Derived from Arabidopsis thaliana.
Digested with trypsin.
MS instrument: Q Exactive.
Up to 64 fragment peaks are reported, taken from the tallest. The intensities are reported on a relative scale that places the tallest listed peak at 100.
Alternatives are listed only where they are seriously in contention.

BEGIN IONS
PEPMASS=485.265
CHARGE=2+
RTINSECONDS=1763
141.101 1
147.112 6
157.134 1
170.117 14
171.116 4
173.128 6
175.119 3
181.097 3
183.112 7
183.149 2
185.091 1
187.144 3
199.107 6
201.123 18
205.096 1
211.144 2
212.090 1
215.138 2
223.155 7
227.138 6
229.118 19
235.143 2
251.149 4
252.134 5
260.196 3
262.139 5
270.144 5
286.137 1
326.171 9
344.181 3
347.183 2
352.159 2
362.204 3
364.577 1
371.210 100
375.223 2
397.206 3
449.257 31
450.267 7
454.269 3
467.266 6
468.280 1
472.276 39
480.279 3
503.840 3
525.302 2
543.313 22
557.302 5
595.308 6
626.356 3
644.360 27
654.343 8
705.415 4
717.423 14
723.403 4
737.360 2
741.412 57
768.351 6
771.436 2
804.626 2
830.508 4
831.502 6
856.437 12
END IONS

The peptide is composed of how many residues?
Peptide length = 9 residues.

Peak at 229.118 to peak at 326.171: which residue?
The step is 97.053; proline (P) has residue mass 97.053 and matches it.

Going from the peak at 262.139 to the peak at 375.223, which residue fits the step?
Gap of 113.084 observed, consistent with residue mass 113.084 for leucine or isoleucine (L/I).

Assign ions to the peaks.
147.112 -> y1 | 181.097 -> int. PT-H2O | 183.149 -> int. PL-CO | 199.107 -> int. PT | 201.123 -> a2 | 211.144 -> int. PL | 229.118 -> b2 | 252.134 -> int. PTA-H2O | 262.139 -> y2 | 270.144 -> int. PTA | 326.171 -> b3 | 362.204 -> y7-H2O++ | 371.210 -> y7++ | 375.223 -> y3 | 397.206 -> int. APLD | 454.269 -> y4-H2O | 472.276 -> y4 | 480.279 -> int. PTAPL | 525.302 -> y5-H2O | 543.313 -> y5 | 595.308 -> b6 | 644.360 -> y6 | 723.403 -> y7-H2O | 741.412 -> y7 | 856.437 -> y8

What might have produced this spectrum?
IDPTAPLDK (prob. 0.99)

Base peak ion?
m/z 371.210 is labelled y7++, which refers to the last 7 residues (PTAPLDK), charge 2+.

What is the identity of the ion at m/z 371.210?
Ion y7++ is the peak at m/z 371.210: the last 7 residues (PTAPLDK), charge 2+.

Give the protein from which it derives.
Alcohol dehydrogenase class-3 (ADH2, Q96533), residues 163 to 171 (shared; other genes: 2).

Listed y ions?
y1, y2, y3, y4, y5, y6, y7 and y8.